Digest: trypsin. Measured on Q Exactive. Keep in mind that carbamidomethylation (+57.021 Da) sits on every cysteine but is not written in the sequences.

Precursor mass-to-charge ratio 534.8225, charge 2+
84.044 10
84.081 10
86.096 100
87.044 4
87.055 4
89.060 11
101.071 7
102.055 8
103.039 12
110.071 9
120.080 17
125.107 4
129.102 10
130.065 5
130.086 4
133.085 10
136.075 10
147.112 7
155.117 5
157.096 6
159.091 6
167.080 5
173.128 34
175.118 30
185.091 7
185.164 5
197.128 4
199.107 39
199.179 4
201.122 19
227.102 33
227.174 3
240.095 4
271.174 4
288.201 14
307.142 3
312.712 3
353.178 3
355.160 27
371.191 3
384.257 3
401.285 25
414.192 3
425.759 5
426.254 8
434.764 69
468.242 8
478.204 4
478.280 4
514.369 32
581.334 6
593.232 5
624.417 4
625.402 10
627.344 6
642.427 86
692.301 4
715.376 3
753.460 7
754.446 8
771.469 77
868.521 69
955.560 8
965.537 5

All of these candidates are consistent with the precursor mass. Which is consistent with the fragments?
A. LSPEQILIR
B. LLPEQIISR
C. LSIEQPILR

The peptide is LSPEQILIR (A). b and y ions that find a matching peak: 11 for A, 5 for B and 8 for C.

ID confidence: secure, 99%
Assigned peaks:
- 175.118: y1 +R
- 288.201: y2 +I
- 401.285: y3 +L
- 514.369: y4 +I
- 642.427: y5 +Q
- 771.469: y6 +E
- 868.521: y7 +P
- 434.764: y7++
- 955.560: y8 +S
- 478.280: y8++
- 201.122: b2 +LS
- 271.174: y2-NH3
- 384.257: y3-NH3
- 625.402: y5-NH3
- 753.460: y6-H2O
- 754.446: y6-NH3
- 425.759: y7-H2O++
- 426.254: y7-NH3++
- 173.128: a2
- 157.096: int SP-CO
- 167.080: int SP-H2O
- 185.091: int SP
- 199.107: int PE-CO
- 199.179: int IL-CO
- 227.102: int PE
- 227.174: int IL
- 353.178: int EQI-H2O
- 355.160: int PEQ
- 371.191: int EQI
- 468.242: int PEQI
- 84.044: imm(E-H2O)
- 86.096: imm(L/I)
- 101.071: imm(Q)
- 102.055: imm(E)